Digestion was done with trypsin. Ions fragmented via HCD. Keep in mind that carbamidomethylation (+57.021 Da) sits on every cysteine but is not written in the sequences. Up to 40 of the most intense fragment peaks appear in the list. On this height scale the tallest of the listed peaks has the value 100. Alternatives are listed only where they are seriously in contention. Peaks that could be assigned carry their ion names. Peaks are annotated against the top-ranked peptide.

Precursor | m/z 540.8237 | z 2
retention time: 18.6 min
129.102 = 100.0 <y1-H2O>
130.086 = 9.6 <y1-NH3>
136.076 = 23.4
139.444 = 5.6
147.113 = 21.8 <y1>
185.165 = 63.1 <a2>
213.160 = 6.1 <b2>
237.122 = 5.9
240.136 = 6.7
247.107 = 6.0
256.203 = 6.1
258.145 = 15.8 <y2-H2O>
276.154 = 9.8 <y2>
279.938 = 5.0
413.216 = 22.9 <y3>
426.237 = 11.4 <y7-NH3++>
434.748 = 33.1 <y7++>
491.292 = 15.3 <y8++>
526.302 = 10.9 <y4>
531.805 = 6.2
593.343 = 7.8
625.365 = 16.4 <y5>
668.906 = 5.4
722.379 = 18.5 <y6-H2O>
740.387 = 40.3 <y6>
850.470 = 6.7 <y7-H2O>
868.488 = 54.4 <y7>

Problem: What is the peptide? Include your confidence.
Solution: VIKDVLHEK (near certain, 99%)

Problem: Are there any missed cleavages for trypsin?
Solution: Yes, 1: after K3.